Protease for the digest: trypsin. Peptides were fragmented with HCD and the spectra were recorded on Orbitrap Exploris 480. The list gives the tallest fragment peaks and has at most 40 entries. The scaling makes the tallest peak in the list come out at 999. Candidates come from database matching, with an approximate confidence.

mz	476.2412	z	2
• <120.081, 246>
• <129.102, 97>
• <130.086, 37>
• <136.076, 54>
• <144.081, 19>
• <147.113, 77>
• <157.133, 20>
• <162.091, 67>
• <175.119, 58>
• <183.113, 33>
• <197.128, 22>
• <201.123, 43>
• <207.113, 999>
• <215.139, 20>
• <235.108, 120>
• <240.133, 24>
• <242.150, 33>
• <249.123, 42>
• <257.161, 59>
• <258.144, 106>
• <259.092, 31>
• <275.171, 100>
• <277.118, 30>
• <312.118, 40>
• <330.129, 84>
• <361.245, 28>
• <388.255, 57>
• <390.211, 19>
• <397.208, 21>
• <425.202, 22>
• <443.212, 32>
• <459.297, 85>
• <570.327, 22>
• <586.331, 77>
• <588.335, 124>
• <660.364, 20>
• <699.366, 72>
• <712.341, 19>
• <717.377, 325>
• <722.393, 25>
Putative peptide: SFEEALQK
P(correct): 99%
Mods: none
Chemical formula: C42H66N10O15
Calculated mass: 950.4709 Da
Mass error: -3.2 ppm
Share of listed intensity explained: 83%
Backbone bonds with an ion: 6 of 7
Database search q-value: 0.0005
Precursor neutral mass: 950.468 Da
Residues the ladder does not order: S1-F2
Marked peaks: 120.081 imm. F | 129.102 y1-H2O | 130.086 y1-NH3 | 147.113 y1 | 207.113 a2 | 235.108 b2 | 242.150 int(LQ) | 249.123 int(FE-CO) | 257.161 y2-H2O | 258.144 y2-NH3 | 259.092 int(EE) | 275.171 y2 | 277.118 int(FE) | 312.118 int(EEA-H2O) | 330.129 int(EEA) | 388.255 y3 | 443.212 int(EEAL) | 459.297 y4 | 570.327 y5-H2O | 588.335 y5 | 699.366 y6-H2O | 717.377 y6